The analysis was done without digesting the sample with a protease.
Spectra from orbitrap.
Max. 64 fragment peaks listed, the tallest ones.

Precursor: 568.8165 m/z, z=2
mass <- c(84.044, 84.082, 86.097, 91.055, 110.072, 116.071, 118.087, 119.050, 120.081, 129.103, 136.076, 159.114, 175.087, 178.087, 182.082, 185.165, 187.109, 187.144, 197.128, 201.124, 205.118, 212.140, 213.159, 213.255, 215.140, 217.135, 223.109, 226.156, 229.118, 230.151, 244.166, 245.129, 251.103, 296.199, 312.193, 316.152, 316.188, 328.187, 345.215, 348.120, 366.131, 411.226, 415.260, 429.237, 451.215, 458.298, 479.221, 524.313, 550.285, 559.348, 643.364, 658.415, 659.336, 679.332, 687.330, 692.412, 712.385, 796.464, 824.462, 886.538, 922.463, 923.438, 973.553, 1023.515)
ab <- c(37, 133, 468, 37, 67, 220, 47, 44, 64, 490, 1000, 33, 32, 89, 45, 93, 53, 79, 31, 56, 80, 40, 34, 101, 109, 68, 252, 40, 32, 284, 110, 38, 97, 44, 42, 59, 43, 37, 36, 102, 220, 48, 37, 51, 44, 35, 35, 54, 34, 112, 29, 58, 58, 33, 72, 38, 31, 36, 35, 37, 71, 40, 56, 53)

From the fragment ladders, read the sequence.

The precursor ion (m/z 568.8165, charge 2+) has a neutral mass of 1135.618 Da.

Beginning at water plus a proton (19.018), read the y ions from the C-terminus:
y1 116.071: +97.053 = P
y2 244.166: +128.095 = K
y3 345.215: +101.049 = T
y4 458.298: +113.083 = L/I
y5 559.348: +101.050 = T
y6 658.415: +99.067 = V
y 973.553: +315.138 = maybe E + W; order not shown
Step from the final y ion to the whole peptide (MH+): 163.07 = Y

b ladder (N-terminus first), start = proton (1.007):
b2 251.103: +250.096 = maybe C + F, or S + Y; order not shown
b3 366.131: +115.028 = D
b4 479.221: +113.090 = L/I
b6 679.332: +200.111 = maybe L/I + S, or T + V; order not shown

Given the precursor mass, the b ion at 251.103 and the y ion at 973.553 break bonds that are 87.02 apart: S

The peptide YSDLVTLTKP is the match, with a theoretical mass of 1135.612 Da. Note that the steps do not separate L from I.

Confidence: 0.99
Peaks accounted for: 136.076 [imm Y] | 86.097 [imm L/I] | 230.151 [internal-TK] | 223.109 [a2] | 366.131 [b3] | 116.071 [y1] | 84.082 [imm K-NH3] | 559.348 [y5] | 244.166 [y2] | 215.140 [internal-TL] | 348.120 [b3-H2O] | 251.103 [b2] | 185.165 [internal-LV-CO] | 187.144 [internal-TL-CO] | 316.152 [internal-SDL] | 658.415 [y6] | 201.124 [internal-VT] | 973.553 [y9] | 429.237 [internal-DLVT] | 316.188 [internal-TLT] | 212.140 [internal-TK-H2O] | 226.156 [y2-H2O] | 415.260 [internal-VTLT] | 328.187 [y3-NH3] | 345.215 [y3] | 458.298 [y4] | 479.221 [b4] | 213.159 [internal-LV] | 679.332 [b6] | 229.118 [internal-DL] | 197.128 [internal-TL-H2O]